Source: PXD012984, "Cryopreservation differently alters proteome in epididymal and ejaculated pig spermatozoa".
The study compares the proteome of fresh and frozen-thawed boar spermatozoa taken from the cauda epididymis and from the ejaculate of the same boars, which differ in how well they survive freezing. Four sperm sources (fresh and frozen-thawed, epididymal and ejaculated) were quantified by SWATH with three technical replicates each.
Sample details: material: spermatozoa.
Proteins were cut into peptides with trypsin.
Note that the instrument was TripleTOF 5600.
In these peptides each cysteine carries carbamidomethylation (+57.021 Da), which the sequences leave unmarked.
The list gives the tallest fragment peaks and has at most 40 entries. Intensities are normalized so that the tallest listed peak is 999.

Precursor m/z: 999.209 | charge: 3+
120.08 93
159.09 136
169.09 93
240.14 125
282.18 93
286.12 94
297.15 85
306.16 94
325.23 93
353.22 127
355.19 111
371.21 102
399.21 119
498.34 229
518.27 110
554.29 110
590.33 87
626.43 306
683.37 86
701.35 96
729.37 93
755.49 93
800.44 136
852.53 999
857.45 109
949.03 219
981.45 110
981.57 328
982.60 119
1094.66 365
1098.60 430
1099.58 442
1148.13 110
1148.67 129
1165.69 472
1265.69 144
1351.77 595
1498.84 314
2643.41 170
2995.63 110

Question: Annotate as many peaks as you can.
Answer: 120.08 (imm. F), 159.09 (imm. W), 169.09 (b2), 240.14 (b3), 282.18 (int PAL), 353.22 (b4), 399.21 (int PMGL), 498.34 (y4), 554.29 (b7), 626.43 (y5), 701.35 (b8), 755.49 (y6), 800.44 (b9), 852.53 (y7), 857.45 (b10), 949.03 (y16++), 981.57 (y8), 1094.66 (y9), 1098.60 (y19++), 1099.58 (b12), 1148.13 (y20++), 1148.67 (y10-NH3), 1165.69 (y10), 1351.77 (y11), 1498.84 (y12), 2643.41 (y24), 2995.63 (p)

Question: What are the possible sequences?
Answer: APALGGSFVGLEPMGLFWALEPEKPLLR
Certainty: 0.99

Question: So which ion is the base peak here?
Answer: m/z 852.53 is assigned as y7, that is, the last 7 residues (PEKPLLR), charge 1+.